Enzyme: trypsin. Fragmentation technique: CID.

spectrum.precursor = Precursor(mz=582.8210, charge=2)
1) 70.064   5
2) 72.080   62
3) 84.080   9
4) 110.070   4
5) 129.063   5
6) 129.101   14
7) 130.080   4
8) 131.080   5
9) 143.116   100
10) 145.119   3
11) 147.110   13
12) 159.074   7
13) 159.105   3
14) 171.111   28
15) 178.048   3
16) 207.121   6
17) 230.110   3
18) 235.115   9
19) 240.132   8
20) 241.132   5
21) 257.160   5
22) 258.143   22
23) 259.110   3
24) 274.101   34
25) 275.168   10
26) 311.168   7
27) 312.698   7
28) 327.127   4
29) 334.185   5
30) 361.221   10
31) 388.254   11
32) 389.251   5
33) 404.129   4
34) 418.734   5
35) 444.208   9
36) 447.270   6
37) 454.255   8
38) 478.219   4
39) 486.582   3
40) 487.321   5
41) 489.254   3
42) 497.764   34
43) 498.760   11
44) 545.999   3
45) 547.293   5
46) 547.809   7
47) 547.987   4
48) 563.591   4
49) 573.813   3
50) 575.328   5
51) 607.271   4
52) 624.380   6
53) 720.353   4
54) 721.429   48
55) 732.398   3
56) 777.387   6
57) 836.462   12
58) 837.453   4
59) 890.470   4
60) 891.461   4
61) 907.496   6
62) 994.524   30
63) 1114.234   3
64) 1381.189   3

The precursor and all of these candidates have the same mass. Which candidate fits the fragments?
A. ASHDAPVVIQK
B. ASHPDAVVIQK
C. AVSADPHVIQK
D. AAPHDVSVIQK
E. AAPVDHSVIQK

Choice C, AVSADPHVIQK. Matched b and y ion counts: 8 for A, 8 for B, 20 for C, 8 for D and 8 for E.

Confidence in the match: 99%
Peak annotations: 70.064 (P immonium), 72.080 (V immonium), 84.080 (K-NH3 immonium), 110.070 (H immonium), 129.101 (y1-H2O), 131.080 (SA-CO internal), 143.116 (a2), 147.110 (y1), 159.074 (SA internal), 171.111 (b2), 240.132 (b3-H2O), 257.160 (y2-H2O), 258.143 (b3), 274.101 (SAD internal), 275.168 (y2), 311.168 (b4-H2O), 312.698 (y5^2+), 334.185 (PHV internal), 361.221 (y6^2+), 388.254 (y3), 418.734 (y7^2+), 444.208 (b5), 447.270 (PHVI internal), 454.255 (y8^2+), 487.321 (y4), 489.254 (y9-NH3^2+), 497.764 (y9^2+), 547.293 (y10^2+), 573.813 (p-H2O^2+), 575.328 (PHVIQ internal), 624.380 (y5), 721.429 (y6), 777.387 (b8), 836.462 (y7), 890.470 (b9), 907.496 (y8), 994.524 (y9)